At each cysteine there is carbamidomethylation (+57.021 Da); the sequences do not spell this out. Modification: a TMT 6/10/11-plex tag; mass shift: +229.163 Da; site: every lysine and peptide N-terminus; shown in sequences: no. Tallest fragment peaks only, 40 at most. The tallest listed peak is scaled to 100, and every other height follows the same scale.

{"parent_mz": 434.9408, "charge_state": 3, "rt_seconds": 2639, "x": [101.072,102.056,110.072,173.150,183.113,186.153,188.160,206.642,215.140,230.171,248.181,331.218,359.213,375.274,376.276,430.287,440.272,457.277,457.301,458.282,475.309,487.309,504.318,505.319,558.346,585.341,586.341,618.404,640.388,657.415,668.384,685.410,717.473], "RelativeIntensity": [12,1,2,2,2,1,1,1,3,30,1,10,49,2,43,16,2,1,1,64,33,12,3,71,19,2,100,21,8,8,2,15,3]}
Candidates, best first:
1. EVQVIEK, confident
Modifications: only the fixed ones; Bond coverage: 6 of 6; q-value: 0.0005; From protein: Titin (Ttn, A2ASS6); Protein positions: 3161-3167; Species: Mus musculus; Precursor neutral mass: 1301.801 Da; Order taken from the database: none
Annotated peaks:
* 376.276 = y1
* 505.319 = y2
* 618.404 = y3
* 717.473 = y4
* 359.213 = b1
* 458.282 = b2
* 586.341 = b3
* 685.410 = b4
* 487.309 = y2-H2O
* 440.272 = b2-H2O
* 668.384 = b4-NH3
* 331.218 = a1
* 430.287 = a2
* 558.346 = a3
* 657.415 = a4
* 101.072 = Imm-Q
* 102.056 = Imm-E
* 230.171 = intact tag

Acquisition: organism=Mus musculus. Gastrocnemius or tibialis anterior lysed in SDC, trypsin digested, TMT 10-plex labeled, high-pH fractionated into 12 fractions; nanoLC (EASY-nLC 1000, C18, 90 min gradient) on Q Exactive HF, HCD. The sample: material: skeletal muscle. Proteolysis was carried out with trypsin. Data acquired on Q Exactive HF.